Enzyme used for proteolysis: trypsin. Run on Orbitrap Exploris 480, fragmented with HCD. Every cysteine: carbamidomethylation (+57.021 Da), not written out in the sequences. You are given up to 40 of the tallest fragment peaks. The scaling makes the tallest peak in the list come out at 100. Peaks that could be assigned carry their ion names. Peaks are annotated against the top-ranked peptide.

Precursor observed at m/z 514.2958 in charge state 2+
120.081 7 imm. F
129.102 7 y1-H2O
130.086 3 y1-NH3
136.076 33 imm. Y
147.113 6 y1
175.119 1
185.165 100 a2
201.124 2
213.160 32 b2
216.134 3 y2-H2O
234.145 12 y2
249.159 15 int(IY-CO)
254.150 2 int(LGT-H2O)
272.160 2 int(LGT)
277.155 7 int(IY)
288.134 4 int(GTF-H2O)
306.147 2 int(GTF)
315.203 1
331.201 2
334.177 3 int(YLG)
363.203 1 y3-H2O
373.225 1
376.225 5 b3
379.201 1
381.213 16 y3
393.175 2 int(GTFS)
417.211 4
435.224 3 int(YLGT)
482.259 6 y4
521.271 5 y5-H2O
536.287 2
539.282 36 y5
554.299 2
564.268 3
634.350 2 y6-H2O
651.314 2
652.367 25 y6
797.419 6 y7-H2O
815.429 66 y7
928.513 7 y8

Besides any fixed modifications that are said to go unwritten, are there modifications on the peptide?
No, none to report.

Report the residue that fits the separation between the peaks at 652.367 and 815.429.
The distance between the peaks is 163.062, which fits the residue mass of tyrosine (Y), 163.063.

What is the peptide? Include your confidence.
VIYLGTFSK
Chance of being right: 0.99
Could also be: none in contention

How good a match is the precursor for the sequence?
Referenced to the computed m/z of 514.2948, the error is +2.0 ppm.

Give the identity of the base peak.
Identity of m/z 185.165: a2 - the first 2 residues (VI), charge 1+, minus CO.

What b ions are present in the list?
b2 and b3.